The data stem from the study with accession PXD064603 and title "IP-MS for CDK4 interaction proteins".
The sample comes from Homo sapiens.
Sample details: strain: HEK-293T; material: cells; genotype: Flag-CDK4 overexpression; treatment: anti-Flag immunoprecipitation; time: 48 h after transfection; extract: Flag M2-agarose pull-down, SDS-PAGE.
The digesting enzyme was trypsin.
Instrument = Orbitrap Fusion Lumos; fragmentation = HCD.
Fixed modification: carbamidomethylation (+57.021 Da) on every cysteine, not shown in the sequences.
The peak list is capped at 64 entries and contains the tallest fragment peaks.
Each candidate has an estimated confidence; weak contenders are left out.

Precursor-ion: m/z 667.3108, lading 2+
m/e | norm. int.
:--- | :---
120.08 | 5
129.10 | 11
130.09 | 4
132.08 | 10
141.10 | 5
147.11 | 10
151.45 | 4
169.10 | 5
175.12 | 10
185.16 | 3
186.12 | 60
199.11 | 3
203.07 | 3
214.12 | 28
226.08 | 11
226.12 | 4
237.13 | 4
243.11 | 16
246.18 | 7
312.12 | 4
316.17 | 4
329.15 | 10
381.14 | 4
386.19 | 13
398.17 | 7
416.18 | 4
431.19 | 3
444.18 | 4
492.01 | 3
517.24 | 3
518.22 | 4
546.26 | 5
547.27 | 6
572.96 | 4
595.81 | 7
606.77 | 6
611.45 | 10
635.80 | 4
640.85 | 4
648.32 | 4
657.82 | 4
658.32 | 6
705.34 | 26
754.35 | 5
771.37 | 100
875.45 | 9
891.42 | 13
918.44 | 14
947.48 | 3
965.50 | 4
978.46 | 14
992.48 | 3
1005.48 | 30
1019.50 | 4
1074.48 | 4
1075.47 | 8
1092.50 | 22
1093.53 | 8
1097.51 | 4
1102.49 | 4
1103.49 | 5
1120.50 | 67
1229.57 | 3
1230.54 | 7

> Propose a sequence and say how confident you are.
NVDSFPQNQER, probability 99%

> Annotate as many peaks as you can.
mz,ion
771.37,y6
1120.50,y9
186.12,a2
1005.48,y8
214.12,b2
243.11,int. QN
918.44,y7
386.19,y6++
175.12,y1
329.15,b3
398.17,b4-H2O
754.35,y6-NH3
120.08,imm F
1103.49,y9-H2O iso1
546.26,y4
416.18,b4
1102.49,y9-H2O
226.12,int. PQ
312.12,b3-NH3
203.07,int. DS

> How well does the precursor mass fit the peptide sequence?
The theoretical m/z is 667.3102, which gives an error of +0.9 ppm.

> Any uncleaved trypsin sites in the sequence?
None were missed.